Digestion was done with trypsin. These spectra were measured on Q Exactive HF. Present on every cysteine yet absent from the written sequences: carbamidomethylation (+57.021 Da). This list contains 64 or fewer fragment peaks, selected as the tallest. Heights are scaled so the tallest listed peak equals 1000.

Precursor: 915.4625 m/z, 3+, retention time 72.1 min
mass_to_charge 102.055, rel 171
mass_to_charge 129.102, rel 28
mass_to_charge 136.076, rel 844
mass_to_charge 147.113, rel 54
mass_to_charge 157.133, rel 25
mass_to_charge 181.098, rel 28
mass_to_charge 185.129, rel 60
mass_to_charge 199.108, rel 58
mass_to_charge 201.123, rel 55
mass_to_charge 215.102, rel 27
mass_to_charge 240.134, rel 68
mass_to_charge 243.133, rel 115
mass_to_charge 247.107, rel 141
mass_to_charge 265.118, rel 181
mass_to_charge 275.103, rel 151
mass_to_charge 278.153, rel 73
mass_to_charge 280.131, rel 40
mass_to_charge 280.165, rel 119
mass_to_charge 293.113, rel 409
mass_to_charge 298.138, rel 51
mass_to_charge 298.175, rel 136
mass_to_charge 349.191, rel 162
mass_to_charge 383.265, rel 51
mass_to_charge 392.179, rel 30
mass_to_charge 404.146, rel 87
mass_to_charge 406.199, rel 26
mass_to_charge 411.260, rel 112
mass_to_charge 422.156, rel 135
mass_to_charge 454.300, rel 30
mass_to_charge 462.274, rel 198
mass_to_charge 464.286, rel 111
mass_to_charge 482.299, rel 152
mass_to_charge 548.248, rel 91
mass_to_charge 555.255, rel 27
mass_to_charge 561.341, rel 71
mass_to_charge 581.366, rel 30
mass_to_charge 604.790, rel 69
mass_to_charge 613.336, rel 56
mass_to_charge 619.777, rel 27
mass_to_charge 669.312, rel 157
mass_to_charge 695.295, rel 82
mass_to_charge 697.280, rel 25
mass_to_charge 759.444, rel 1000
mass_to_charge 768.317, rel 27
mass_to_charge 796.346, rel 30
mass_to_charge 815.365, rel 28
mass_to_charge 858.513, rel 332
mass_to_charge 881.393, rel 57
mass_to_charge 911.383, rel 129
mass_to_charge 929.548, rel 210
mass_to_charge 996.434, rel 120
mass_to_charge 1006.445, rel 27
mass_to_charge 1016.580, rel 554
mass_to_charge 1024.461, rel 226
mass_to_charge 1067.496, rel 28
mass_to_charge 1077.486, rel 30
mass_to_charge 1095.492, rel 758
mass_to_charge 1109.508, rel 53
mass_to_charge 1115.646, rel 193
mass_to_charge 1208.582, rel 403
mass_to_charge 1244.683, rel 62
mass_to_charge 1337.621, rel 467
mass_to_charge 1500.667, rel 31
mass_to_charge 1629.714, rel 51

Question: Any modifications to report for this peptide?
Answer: No modification to report.

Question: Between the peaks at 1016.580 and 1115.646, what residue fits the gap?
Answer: Between the peaks lies a gap of 99.066, matching valine (V), for which the residue mass is 99.068.

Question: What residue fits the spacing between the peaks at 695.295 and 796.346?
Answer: Subtraction gives 101.051, which matches the residue mass of threonine (T) (101.048).

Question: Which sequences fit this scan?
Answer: VDIDDHTDLAIEYEVSAVPTVLAMK
Reliability: 99%
Next best: n/a

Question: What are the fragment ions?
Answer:
* 147.113 = y1 +K
* 278.153 = y2 +M
* 349.191 = y3 +A
* 462.274 = y4 +L
* 561.341 = y5 +V
* 759.444 = y7 +PT
* 858.513 = y8 +V
* 929.548 = y9 +A
* 1016.580 = y10 +S
* 1115.646 = y11 +V
* 1244.683 = y12 +E
* 215.102 = b2 +VD
* 695.295 = b6
* 796.346 = b7 +T
* 911.383 = b8 +D
* 1024.461 = b9 +L
* 1095.492 = b10 +A
* 548.248 = b10^2
* 1208.582 = b11 +I
* 604.790 = b11^2
* 1337.621 = b12 +E
* 669.312 = b12^2
* 1500.667 = b13 +Y
* 1629.714 = b14 +E
* 815.365 = b14^2
* 129.102 = y1-18
* 1006.445 = b9-18
* 1077.486 = b10-18
* 1067.496 = a10
* 157.133 = LA-28 internal
* 181.098 = PT-18 internal
* 185.129 = LA internal
* 199.108 = PT internal
* 201.123 = TV internal
* 243.133 = IE internal
* 265.118 = EY-28 internal
* 275.103 = EY-18 internal
* 280.165 = VPT-18 internal
* 293.113 = EY internal
* 298.175 = VPT internal
* 392.179 = YEV internal
* 404.146 = EYE-18 internal
* 406.199 = IEY internal
* 411.260 = PTVL internal
* 422.156 = EYE internal
* 482.299 = PTVLA internal
* 613.336 = PTVLAM internal
* 102.055 = imm E
* 136.076 = imm Y

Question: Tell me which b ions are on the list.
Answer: b2, b6, b7, b8, b9, b10, b11, b12, b13 and b14.

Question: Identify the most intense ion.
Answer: Identity of m/z 759.444: y7 - the last 7 residues (PTVLAMK), charge 1+.

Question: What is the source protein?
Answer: Thioredoxin, mitochondrial (TXN2, Q99757), residues 116 to 140.

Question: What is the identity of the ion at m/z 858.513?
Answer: The ion y8 gives the peak at m/z 858.513; it corresponds to the last 8 residues (VPTVLAMK), charge 1+.